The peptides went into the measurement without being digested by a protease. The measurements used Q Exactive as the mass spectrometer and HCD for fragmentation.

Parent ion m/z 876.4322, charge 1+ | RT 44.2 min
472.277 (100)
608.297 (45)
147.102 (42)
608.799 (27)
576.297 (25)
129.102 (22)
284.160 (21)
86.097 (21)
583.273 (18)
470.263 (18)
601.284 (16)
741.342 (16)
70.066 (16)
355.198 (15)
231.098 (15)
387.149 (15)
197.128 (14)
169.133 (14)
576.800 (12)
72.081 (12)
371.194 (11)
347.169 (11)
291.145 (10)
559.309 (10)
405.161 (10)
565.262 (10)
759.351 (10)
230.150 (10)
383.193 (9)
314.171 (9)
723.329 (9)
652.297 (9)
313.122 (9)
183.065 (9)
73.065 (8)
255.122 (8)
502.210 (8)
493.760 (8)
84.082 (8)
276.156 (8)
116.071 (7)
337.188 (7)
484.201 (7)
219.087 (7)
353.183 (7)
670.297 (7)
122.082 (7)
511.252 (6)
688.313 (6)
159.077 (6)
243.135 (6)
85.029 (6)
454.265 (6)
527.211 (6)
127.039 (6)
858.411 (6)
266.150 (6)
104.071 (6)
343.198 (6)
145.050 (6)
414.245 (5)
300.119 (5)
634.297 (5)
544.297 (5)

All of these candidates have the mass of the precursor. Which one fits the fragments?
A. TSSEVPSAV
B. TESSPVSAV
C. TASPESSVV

B, TESSPVSAV.

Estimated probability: 0.99
Fragment ions:
imm. P	70.066
imm. V	72.081
b2	231.098
int SPV-H2O	266.150
y3	276.156
int SPV	284.160
int PVSA	355.198
int SSPV	371.194
b4-H2O	387.149
b4	405.161
y5-H2O	454.265
y5	472.277
b5-H2O	484.201
b5	502.210
y6	559.309
b6-H2O	583.273
b6	601.284
b7	688.313
b8-H2O	741.342
b8	759.351